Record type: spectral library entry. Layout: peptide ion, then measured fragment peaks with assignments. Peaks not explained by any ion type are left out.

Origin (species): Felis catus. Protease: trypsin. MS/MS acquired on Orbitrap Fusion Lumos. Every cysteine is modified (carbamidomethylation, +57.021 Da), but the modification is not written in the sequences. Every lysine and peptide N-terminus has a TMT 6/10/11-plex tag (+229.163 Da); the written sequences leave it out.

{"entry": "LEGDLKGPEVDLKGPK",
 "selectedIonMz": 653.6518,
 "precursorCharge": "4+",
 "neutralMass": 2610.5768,
 "msms": [[230.1699, 37, "intact tag"], [343.2555, 5, "b1"], [376.2758, 8, "y1"], [444.3055, 7, "y4²⁺"], [472.2953, 7, "b2"], [473.3265, 9, "y2"], [500.8502, 100, "y5²⁺"], [530.3498, 18, "y3"], [557.8474, 13, "b6²⁺"], [586.3578, 8, "b7²⁺"], [607.8962, 8, "y7²⁺"], [644.3450, 36, "b4"], [649.1502, 8, "precursor-H2O⁴⁺"], [656.7537, 75, "y12³⁺"], [694.7531, 11, "b13³⁺"], [699.4057, 14, "b9²⁺"], [714.0992, 12, "y14³⁺"], [720.9438, 8, "y9²⁺"], [748.9462, 10, "b10²⁺"], [749.4549, 17, "y10²⁺"], [757.1146, 12, "y15³⁺"], [806.4531, 66, "b11²⁺"]]}
Confidence in the match: very high, 99%